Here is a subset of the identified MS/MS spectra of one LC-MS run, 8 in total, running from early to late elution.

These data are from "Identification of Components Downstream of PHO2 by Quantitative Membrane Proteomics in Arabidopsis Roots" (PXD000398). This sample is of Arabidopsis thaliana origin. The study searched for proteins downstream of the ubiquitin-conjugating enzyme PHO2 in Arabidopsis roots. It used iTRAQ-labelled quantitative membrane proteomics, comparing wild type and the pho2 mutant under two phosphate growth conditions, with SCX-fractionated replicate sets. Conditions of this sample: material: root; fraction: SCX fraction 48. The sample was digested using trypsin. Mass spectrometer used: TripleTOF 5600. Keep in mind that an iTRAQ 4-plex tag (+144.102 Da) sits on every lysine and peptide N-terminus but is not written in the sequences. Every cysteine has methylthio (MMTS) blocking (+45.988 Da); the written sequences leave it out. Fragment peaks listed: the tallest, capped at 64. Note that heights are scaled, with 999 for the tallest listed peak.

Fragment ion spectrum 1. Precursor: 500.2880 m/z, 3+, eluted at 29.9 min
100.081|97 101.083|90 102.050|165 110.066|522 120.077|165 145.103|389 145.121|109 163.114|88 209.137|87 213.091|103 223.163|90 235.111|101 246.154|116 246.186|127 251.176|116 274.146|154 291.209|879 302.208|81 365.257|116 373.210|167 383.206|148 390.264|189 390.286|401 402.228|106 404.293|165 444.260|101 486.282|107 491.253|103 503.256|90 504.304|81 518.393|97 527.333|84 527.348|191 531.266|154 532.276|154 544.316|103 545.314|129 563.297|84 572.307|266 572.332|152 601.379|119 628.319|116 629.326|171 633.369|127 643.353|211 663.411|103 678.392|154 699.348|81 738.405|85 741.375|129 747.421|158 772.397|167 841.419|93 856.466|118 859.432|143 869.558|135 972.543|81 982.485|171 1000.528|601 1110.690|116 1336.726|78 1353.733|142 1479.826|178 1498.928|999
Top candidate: LGEGAAESLHVK 0.90
What each peak is:
y2: 390.286
b5: 572.307
b6: 643.353
y3: 527.348
b7: 772.397
b8: 859.432
b3: 444.260
b8-18: 841.419

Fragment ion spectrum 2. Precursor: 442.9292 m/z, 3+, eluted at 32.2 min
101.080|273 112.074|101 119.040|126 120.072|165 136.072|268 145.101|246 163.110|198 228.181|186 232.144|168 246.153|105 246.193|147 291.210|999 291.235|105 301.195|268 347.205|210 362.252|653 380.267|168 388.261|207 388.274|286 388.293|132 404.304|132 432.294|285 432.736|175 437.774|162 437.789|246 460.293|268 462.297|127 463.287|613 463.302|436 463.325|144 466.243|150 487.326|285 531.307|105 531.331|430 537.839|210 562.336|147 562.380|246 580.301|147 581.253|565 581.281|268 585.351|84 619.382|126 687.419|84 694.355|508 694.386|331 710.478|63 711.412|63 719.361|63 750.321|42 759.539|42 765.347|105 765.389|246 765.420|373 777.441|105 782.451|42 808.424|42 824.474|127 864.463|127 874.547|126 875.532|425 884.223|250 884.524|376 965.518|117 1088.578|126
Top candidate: SYADIAVTAK 0.90
What each peak is:
y1: 291.210
y2: 362.252
b5: 694.355
y3: 463.302
b6: 765.389
b1: 232.144
b3: 466.243
b7: 864.463
b8: 965.518

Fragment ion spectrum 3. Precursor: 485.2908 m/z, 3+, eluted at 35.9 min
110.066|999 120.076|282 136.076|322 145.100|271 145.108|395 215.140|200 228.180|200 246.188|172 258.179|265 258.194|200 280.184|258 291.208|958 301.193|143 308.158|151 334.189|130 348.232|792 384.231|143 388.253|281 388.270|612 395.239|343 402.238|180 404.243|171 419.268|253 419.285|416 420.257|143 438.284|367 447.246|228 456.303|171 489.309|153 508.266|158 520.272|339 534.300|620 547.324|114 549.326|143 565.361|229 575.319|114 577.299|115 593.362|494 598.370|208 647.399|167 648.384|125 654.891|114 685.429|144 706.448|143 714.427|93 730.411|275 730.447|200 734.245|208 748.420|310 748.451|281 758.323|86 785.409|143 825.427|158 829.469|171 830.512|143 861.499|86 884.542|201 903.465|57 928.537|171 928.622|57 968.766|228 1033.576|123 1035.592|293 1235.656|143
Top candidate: LPTHITIDAGK 0.99
What each peak is:
y1: 291.208
y2: 348.232
y4: 534.300
b4: 593.362
whole tag: 145.108
b3-18: 438.284
b6-18^2+: 395.239
y6: 748.420
b8: 1035.592
y6-18: 730.411
y3: 419.268
b1: 258.194
y3-17: 402.238
b6^2+: 404.243
b5: 706.448
y7: 861.499

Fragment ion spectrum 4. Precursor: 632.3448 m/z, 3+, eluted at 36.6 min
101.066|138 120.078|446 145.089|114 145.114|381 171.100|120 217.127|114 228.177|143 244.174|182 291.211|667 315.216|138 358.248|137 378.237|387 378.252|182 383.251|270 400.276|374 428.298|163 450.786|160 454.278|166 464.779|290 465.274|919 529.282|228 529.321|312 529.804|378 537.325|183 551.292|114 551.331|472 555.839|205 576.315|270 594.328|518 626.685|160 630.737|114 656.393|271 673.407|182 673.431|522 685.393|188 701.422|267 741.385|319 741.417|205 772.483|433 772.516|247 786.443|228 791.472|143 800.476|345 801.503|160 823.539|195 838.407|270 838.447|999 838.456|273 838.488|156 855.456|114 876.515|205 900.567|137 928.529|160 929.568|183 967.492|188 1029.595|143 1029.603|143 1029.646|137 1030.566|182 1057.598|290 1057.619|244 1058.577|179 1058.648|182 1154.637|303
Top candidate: VRPGFVQEPFESSK 0.99
What each peak is:
y6: 838.447
y3: 465.274
y1: 291.211
y4: 594.328
b2: 400.276
b6: 800.476
y5: 741.385
b9: 1154.637
b7^2+: 464.779
b8: 1057.598
b2-17: 383.251
y4-18: 576.315
b5: 701.422
y7: 967.492
b4-17: 537.325
b1: 244.174
y2: 378.252
a8: 1029.595
y13^3+: 551.292

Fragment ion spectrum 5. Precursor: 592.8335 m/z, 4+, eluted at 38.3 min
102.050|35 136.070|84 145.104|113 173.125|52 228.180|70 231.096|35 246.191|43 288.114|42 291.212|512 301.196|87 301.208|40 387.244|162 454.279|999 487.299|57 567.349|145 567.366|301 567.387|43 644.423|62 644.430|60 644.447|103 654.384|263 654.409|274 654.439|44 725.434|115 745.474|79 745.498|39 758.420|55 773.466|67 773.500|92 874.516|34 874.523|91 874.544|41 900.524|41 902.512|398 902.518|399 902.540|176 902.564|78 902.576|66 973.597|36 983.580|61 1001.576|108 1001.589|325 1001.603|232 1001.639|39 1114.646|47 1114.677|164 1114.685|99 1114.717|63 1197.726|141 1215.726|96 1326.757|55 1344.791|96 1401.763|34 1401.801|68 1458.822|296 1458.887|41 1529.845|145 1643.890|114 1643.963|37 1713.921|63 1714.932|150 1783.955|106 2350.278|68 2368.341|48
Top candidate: LKNEEVITEGGANASLYK 0.99
What each peak is:
y2: 454.279
y1: 291.212
b5: 902.518
b6: 1001.589
y3: 567.366
b11: 1458.822
b7: 1114.677
b4^2+: 387.244
b14: 1714.932
b12: 1529.845
b8-18: 1197.726
y5: 725.434
b13: 1643.890
b15-18: 1783.955
b8: 1215.726
a5: 874.523
b10: 1401.801
b4: 773.466
b6-18: 983.580
b3: 644.430
b9-18: 1326.757
a6: 973.597
TE internal: 231.096

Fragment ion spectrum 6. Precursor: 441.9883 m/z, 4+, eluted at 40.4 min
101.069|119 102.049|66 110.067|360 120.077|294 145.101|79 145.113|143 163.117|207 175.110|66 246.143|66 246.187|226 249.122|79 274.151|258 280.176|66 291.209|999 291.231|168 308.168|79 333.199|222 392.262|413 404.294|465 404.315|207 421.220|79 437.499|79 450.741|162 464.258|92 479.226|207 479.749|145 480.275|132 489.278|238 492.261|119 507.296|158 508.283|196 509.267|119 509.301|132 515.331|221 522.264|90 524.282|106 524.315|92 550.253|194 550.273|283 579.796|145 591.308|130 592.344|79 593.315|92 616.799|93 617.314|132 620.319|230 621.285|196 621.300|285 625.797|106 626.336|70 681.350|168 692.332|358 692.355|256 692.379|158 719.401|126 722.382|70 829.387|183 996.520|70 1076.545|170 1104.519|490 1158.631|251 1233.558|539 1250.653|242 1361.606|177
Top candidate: EFEAAHAGFEQLK 0.99
What each peak is:
y1: 291.209
b10: 1233.558
b9: 1104.519
y2: 404.294
b5: 692.332
b4: 621.300
b3: 550.273
b1: 274.151
y3-17: 515.331
b8^2+: 479.226
b6: 829.387
b11: 1361.606
imm Q: 101.069
a3: 522.264
b2: 421.220

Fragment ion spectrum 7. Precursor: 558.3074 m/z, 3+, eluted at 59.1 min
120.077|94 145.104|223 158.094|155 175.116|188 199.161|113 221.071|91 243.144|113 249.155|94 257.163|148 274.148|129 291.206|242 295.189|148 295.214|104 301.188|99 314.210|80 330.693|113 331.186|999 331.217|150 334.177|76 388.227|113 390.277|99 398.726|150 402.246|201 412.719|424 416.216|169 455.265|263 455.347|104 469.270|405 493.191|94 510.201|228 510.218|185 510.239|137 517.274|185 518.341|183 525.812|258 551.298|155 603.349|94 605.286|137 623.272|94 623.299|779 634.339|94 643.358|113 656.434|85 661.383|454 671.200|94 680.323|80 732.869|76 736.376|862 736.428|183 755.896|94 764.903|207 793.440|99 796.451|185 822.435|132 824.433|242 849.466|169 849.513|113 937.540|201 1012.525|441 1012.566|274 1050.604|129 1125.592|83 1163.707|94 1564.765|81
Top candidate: EKDYIILSCVR 0.99
What each peak is:
b3^2+: 331.186
y6: 736.376
y5: 623.299
b3: 661.383
y8: 1012.525
b4^2+: 412.719
b5^2+: 469.270
b6^2+: 525.812
b4: 824.433
b5: 937.540
y1: 175.116
y4: 510.218
y7: 849.466
y1-17: 158.094
y2-17: 257.163
y5-18: 605.286
b6: 1050.604
b1: 274.148
b3-18: 643.358
b7: 1163.707
y4-17: 493.191

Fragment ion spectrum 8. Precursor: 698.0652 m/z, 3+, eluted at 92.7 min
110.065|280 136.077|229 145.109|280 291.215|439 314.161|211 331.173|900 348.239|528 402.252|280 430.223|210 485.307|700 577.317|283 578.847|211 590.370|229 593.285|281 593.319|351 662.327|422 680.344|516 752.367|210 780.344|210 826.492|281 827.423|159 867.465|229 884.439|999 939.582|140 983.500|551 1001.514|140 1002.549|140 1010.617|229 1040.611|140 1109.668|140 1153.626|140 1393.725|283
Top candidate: ADVYSFGVVALEIVHGK 0.99
What each peak is:
b7: 884.439
b2: 331.173
y3: 485.307
b8: 983.500
y2: 348.239
b5: 680.344
y1: 291.215
b5-18: 662.327
b4: 593.319
y6: 826.492
whole tag: 145.109
a3: 402.252
imm Y: 136.077
y8: 1010.617
b6: 827.423
y7: 939.582
y9: 1109.668
b10: 1153.626